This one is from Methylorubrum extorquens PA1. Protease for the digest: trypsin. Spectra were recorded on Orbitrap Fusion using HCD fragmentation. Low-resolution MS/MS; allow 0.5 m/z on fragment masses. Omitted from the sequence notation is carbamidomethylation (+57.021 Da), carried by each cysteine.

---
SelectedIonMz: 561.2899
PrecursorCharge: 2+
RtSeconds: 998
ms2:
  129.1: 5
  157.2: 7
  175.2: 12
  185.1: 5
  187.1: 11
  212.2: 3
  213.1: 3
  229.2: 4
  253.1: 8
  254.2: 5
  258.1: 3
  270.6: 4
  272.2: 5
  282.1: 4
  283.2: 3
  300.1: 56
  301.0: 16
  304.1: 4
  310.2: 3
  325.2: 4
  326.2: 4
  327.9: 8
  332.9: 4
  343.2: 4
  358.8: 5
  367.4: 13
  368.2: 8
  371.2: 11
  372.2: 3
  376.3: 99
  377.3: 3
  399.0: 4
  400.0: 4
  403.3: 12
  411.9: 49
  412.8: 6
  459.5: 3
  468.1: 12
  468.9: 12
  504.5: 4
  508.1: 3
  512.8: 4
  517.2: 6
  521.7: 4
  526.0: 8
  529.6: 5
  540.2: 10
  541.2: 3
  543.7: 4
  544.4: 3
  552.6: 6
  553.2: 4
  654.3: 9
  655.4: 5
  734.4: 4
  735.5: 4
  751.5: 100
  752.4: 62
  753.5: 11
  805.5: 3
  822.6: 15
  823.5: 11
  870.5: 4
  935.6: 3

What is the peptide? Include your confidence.
ADLAPNHVER, 99%

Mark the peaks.
y1	175.2
y2	304.1
y3	403.3
y4	540.2
y5	654.3
y5^2	327.9
y6	751.5
y6^2	376.3
y7	822.6
y7^2	411.9
y8	935.6
y9^2	526.0
b2	187.1
b3	300.1
b4	371.2
y1-18	157.2
y6-17	734.4
y6-18^2	367.4
y7-17	805.5
b3-18	282.1
a3	272.2
a4	343.2
b5 or y8^2	468.1
b4+i	372.2
y4+i	541.2
y5+i	655.4
y6+i	752.4

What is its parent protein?
Peptidyl-prolyl cis-trans isomerase (ppiB, A0A1S1P3R2), residues 23 to 32.

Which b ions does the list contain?
b2, b3 and b4.